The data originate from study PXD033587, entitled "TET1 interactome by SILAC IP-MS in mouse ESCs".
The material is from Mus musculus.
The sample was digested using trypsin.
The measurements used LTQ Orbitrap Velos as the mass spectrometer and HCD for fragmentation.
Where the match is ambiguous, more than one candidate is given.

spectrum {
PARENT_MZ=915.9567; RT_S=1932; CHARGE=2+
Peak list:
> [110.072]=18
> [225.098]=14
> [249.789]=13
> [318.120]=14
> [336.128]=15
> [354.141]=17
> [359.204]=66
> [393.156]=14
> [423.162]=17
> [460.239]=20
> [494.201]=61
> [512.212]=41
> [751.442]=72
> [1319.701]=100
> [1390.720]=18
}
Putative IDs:
1. ESHSAPQNASAPPVVPSR (probable, 90%)
Chemical formula: C77H123N25O27
Monoisotopic mass: 1829.9020 Da
Precursor mass error: -1.7 ppm
Explained intensity: 88%
Cleavages seen: 5 of 17
Protein match: Little elongation complex subunit 1 (Ice1, E9Q286)
Residues: 1001-1018
Order not shown by the fragments: E1-H3, P6-A11, P12-V15, P16-R18
Fragment annotation: 110.072 [imm(H)], 225.098 [int SH], 336.128 [b3-H2O], 354.141 [b3], 359.204 [y3], 423.162 [b4-H2O], 494.201 [b5-H2O], 512.212 [b5], 751.442 [y7], 1319.701 [y13], 1390.720 [y14]